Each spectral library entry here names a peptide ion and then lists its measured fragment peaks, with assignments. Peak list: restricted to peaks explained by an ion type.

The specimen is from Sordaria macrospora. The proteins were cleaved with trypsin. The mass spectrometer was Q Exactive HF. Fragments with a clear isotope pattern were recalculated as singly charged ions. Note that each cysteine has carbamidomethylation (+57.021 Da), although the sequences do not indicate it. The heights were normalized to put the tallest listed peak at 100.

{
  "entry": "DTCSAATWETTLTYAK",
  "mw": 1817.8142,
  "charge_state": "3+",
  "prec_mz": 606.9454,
  "mass": [129.1028,130.0870,133.0438,136.0764,147.1131,159.0783,159.0920,185.0931,187.1444,189.0878,199.0723,203.1026,215.1392,217.0829,218.1509,260.1401,288.1356,298.1758,301.0976,319.1067,336.1573,359.1025,381.2155,482.2605,595.3451,696.3885,797.4396,908.4727,926.4736],
  "I": [24,17,21,30,21,5,100,4,6,23,6,3,5,14,18,4,4,5,5,5,3,5,19,17,11,8,14,6,4],
  "assignment": ["y1-H2O","y1-NH3","immonium C(cam)","immonium Y","y1","internal-SA","immonium W","internal-TT-H2O","internal-TL-CO","a2","b2-H2O","internal-TT","internal-TL","b2","y2","internal-TW-CO","internal-TW","y5²⁺","internal-CSA-H2O","internal-CSA","internal-TYA","b3-H2O","y3","y4","y5","y6","y7","y8-H2O","y8"]
}
Reliability: firm